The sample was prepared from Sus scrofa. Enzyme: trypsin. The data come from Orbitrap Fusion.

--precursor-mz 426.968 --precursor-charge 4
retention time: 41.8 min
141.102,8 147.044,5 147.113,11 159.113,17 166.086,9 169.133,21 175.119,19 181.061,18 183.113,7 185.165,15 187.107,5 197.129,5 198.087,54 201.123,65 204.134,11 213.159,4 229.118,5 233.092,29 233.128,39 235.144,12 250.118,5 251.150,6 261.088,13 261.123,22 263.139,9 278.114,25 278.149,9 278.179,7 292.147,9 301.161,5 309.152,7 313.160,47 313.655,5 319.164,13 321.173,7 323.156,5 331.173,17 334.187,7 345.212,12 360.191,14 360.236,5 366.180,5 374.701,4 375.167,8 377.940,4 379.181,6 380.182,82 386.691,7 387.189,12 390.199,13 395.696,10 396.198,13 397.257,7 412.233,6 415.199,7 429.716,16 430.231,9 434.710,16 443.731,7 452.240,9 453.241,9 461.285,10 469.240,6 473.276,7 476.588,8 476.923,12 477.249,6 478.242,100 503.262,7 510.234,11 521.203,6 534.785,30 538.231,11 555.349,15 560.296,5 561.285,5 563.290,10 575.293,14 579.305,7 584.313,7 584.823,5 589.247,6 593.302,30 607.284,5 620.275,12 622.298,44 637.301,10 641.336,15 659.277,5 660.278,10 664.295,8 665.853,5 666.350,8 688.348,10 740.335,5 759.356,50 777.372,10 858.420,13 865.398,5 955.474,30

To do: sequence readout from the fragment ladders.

The precursor is at m/z 426.968, its charge is 4+, and its neutral mass is 1703.843 Da.

Starting from water plus a proton (19.018), the y series reads from the C-terminus:
y1 175.119: +156.101 = R
y3 360.236: +185.117 = possibly G + K (order not shown)
y4 461.285: +101.049 = T
y5 622.298: +161.013 = C(+58.01)
y6 759.356: +137.058 = H
y7 858.420: +99.064 = V
y8 955.474: +97.054 = P
End of the y ladder to MH+: 749.38 = a stretch that the mass alone does not identify

Start at 1.007 (a proton) and follow the b series from the N-terminus:
b2 278.114: +277.107 = possibly N + Y (order not shown)
b3 375.167: +97.053 = P
b4 538.231: +163.064 = Y
b5 637.301: +99.070 = V

From b 637.301, y 955.474 and the neutral mass: 113.08 = L/I

Sequence with mass gaps: <gap 277.107>PYVLPVHC[+58.0055]T<gap 185.117>R. Leu and Ile weigh the same, so both are written L.

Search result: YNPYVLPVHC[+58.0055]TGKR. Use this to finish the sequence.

YN accounts for the 277.107 gap (calc. 277.106).
GK accounts for the 185.117 gap (calc. 185.116).
Its calculated mass is 1703.845 Da, and the precursor gives 1703.843.

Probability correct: 99%
Interpreted peaks: 175.119 -> y1; 250.118 -> a2; 261.088 -> b2-NH3; 278.114 -> b2; 319.164 -> y8+++; 334.187 -> internal PVH; 360.191 -> internal PYV; 360.236 -> y3; 375.167 -> b3; 380.182 -> y6++; 429.716 -> y7++; 461.285 -> y4; 469.240 -> y8-H2O++; 473.276 -> internal PYVL; 476.588 -> y12+++; 476.923 -> y12+++ 13C; 478.242 -> y8++; 510.234 -> a4; 521.203 -> b4-NH3; 534.785 -> y9++; 538.231 -> b4; 584.313 -> y10++; 620.275 -> b5-NH3; 622.298 -> y5; 637.301 -> b5; 665.853 -> y11++; 666.350 -> y11++ 13C; 759.356 -> y6; 858.420 -> y7; 955.474 -> y8